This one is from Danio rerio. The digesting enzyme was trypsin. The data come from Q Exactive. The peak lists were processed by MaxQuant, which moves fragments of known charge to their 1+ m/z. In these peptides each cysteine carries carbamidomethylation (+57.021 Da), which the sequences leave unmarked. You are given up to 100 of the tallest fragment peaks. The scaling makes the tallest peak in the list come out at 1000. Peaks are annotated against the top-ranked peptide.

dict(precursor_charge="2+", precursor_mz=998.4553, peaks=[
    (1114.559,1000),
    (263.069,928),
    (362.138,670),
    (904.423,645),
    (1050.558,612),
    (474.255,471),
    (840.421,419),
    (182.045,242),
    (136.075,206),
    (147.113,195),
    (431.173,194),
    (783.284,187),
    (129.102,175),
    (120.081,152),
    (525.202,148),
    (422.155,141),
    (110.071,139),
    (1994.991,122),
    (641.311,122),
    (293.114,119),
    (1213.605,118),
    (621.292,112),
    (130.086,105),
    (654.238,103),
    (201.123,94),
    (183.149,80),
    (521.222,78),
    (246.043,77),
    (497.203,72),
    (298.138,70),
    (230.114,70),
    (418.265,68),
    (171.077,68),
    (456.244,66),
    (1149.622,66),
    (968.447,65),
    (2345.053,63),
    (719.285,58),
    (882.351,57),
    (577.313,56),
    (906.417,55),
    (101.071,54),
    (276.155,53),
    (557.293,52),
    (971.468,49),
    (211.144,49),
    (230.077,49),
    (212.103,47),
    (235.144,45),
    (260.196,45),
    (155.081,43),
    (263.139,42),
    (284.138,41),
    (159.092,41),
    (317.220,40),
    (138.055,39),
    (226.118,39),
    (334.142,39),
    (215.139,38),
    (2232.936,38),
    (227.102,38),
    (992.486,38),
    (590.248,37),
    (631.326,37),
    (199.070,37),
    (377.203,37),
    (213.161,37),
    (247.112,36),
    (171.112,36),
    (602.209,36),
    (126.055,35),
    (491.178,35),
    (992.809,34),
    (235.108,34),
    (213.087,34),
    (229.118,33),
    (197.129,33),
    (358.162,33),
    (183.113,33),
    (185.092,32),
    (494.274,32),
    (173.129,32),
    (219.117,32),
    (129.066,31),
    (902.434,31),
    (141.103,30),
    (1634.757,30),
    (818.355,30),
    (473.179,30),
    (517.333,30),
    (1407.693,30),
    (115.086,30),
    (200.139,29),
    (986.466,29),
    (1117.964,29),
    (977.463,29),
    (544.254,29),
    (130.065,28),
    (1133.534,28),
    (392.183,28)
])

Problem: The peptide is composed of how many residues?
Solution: Its length is 16 residues.

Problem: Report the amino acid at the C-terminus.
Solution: Lysine, written K.

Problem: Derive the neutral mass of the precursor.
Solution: (m/z − 1.00728) × 2 = 1994.896 Da.

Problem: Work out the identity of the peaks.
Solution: 1114.56 y9; 263.07 b2; 362.14 b3; 904.42 y7; 1050.56 y9-CH4SO; 474.26 y4; 840.42 y7-CH4SO; 136.08 Y immonium; 147.11 y1; 431.17 int(PWM(ox)); 783.28 b6; 129.10 y1-H2O; 525.20 b4; 422.16 int(YEE); 641.31 int(PLPWM(ox)); 293.11 int(YE); 621.29 y5; 130.09 y1-NH3; 654.24 b5; 201.12 int(EV-CO); 183.15 int(PL-CO); 521.22 int(VYEE); 497.20 a4; 298.14 b3-CH4SO; 456.24 y4-H2O; 1149.62 y10-CH4SO; 719.29 b6-CH4SO; 882.35 b7; 276.16 y2; 557.29 y5-CH4SO; 211.14 int(PL); 235.14 int(VY-CO); 263.14 int(VY); 284.14 int(PW); 159.09 W immonium; 334.14 a3; 590.25 b5-CH4SO; 199.07 b2-CH4SO; 377.20 y3; 247.11 int(M(ox)V); 229.12 int(EV); 197.13 int(VP); 358.16 int(EEV); 494.27 int(PLPW); 219.12 int(M(ox)V-CO); 818.36 b7-CH4SO; 544.25 int(LPWM(ox)); 392.18 int(VYE)

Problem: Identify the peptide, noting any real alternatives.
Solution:
1) DM(ox)VYEEVPLPWM(ox)PTEK, 0.99

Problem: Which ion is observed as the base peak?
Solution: It is y9 at m/z 1114.559: the last 9 residues (PLPWMPTEK), charge 1+.

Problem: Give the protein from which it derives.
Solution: Amine oxidase (aoc2, A0A8M1N4I9), residues 531 to 546.